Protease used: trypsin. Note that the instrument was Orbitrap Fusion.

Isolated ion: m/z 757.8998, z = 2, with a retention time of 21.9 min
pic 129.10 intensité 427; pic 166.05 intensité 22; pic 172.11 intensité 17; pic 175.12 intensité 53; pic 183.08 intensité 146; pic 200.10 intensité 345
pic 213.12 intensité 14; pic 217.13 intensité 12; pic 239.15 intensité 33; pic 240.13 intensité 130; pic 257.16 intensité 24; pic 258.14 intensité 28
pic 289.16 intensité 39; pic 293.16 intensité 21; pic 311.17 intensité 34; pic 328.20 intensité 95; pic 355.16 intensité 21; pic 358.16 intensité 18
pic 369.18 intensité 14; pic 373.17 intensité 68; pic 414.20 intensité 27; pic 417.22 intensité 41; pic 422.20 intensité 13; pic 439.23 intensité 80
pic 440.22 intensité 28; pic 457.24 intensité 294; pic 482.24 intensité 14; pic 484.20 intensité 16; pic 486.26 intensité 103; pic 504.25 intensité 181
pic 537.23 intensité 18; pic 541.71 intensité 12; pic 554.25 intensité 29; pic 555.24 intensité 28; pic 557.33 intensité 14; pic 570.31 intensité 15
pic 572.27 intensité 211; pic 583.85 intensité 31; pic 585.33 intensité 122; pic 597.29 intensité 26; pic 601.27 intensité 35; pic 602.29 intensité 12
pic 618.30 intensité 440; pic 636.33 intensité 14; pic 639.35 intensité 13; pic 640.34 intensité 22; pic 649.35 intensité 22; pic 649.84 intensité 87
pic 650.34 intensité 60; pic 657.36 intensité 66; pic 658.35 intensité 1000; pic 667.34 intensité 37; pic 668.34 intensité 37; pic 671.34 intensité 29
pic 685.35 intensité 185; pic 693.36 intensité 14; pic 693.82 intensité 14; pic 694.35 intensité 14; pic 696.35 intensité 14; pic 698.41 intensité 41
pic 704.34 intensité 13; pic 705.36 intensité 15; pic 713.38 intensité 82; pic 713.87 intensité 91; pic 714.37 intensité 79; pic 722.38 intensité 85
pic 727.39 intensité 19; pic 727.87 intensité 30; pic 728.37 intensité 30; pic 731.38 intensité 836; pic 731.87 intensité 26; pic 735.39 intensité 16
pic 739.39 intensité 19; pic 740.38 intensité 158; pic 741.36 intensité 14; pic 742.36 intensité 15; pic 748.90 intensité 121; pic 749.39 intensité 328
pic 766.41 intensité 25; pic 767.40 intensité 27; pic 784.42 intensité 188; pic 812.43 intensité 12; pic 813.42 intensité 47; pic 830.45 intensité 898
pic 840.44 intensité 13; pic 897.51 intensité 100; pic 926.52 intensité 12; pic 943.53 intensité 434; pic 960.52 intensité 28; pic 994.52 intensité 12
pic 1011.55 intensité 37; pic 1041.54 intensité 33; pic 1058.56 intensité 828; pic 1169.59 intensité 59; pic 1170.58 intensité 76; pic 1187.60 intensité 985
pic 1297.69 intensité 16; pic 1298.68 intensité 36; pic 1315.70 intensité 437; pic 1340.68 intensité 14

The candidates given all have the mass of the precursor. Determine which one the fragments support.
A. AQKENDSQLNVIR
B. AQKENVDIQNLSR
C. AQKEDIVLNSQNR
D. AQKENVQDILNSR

C, which is AQKEDIVLNSQNR.

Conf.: near certain, 99%
Fragment ions:
172.11 → a2
175.12 → y1
183.08 → b2-NH3
200.10 → b2
240.13 → int(KE-H2O)
257.16 → int(QK)
258.14 → int(KE)
289.16 → y2
311.17 → b3-NH3
328.20 → b3
355.16 → int(KED-H2O)
358.16 → int(EDI)
373.17 → int(KED)
417.22 → y3
439.23 → b4-H2O
457.24 → b4
486.26 → int(KEDI)
504.25 → y4
554.25 → b5-H2O
572.27 → b5
601.27 → y5-NH3
618.30 → y5
649.35 → y11-H2O++
649.84 → y11-NH3++
650.34 → y11-NH3++ iso1
657.36 → a6
658.35 → y11++
667.34 → b6-H2O
685.35 → b6
713.38 → y6-H2O
713.87 → y12-NH3++
714.37 → y12-NH3++ iso1
722.38 → y12++
731.38 → y6
748.90 → precursor-H2O++
749.39 → precursor-NH3++
766.41 → b7-H2O
767.40 → b7-NH3
784.42 → b7
813.42 → y7-NH3
830.45 → y7
897.51 → b8
943.53 → y8
994.52 → b9-NH3
1011.55 → b9
1041.54 → y9-NH3
1058.56 → y9
1169.59 → y10-H2O
1170.58 → y10-NH3
1187.60 → y10
1297.69 → y11-H2O
1298.68 → y11-NH3
1315.70 → y11
1340.68 → b12